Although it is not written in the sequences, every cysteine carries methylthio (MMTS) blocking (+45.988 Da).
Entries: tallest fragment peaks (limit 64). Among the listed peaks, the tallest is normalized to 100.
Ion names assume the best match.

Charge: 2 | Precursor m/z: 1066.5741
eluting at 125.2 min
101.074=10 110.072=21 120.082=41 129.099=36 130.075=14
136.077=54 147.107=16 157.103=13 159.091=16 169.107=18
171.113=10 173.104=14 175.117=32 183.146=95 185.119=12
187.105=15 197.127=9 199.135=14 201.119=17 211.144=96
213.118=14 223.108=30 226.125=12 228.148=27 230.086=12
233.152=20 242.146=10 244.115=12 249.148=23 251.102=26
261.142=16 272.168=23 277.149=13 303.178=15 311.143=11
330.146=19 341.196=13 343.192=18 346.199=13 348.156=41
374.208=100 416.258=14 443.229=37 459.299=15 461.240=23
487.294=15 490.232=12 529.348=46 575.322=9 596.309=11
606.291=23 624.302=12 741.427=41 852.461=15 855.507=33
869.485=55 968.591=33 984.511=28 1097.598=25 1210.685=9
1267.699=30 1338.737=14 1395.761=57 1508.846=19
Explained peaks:
136.077: imm Y
171.113: int. IG
175.117: y1
211.144: int. PI
223.108: a2
251.102: b2
303.178: y2
330.146: b3-H2O
348.156: b3
374.208: int. YPI
416.258: y3
443.229: b4-H2O
461.240: b4
487.294: int. PIYI
529.348: y4
596.309: a5
606.291: b5-H2O
624.302: b5
741.427: y6
852.461: y7-NH3
869.485: y7
984.511: y8
1097.598: y9
1210.685: y10
1267.699: y11
1338.737: y12
1395.761: y13
1508.846: y14
Proposed sequence: SYPIYIGAGLLDQPDLLQR 99%
PTMs: none
Elemental formula: C98H154N24O29
Matched intensity: 56%
Backbone bonds with an ion: 16 of 18
Order not shown by the fragments: S1-Y2, P14-D15

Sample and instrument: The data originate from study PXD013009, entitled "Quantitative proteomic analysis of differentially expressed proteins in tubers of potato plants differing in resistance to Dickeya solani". Species: Solanum tuberosum. enzyme=trypsin. MS used: Q Exactive.